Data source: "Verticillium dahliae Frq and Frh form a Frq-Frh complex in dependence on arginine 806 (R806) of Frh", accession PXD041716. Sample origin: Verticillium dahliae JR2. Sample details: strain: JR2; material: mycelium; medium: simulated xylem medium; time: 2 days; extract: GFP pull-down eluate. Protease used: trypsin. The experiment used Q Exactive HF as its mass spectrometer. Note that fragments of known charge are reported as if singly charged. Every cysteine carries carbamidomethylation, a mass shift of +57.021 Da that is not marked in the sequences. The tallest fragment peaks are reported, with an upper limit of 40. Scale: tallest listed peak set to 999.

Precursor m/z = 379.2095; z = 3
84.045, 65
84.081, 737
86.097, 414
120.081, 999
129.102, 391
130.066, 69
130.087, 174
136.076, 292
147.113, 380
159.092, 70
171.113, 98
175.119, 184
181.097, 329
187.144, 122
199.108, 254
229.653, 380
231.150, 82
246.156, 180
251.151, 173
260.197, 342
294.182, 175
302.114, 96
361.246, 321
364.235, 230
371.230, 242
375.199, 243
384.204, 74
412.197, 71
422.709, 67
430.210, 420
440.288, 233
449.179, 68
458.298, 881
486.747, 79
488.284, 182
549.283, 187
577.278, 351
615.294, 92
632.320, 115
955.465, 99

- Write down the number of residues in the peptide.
  It has 9 residues.

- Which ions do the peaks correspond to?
  84.081 imm(K-NH3); 86.097 imm(L/I); 120.081 imm(F); 129.102 y1-H2O+; 130.087 y1-NH3+; 147.113 y1+; 159.092 imm(W); 171.113 TP-CO internal; 181.097 TP-H2O internal; 199.108 TP internal; 229.653 y4++; 260.197 y2+; 302.114 WD internal; 361.246 y3+; 412.197 b3-H2O+; 430.210 b3+; 440.288 y4-H2O+; 458.298 y4+; 486.747 b8-NH3++; 549.283 a4+; 577.278 b4+

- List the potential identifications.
  KWDFTPTLK
Assignment confidence: 99%
Lower-ranked matches: none

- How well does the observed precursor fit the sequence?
  The computed m/z is 379.2097; the error is therefore -0.6 ppm.

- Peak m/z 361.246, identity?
  The peak at m/z 361.246 is assigned to y3+, which represents the last 3 residues (TLK), charge 1+.

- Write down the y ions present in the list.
  y1, y2, y3 and y4.

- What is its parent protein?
  V-type proton ATPase catalytic subunit A (BJF96_g1364, A0AA44WRD0), residues 307 to 315; number of other genes with the same peptide: 1.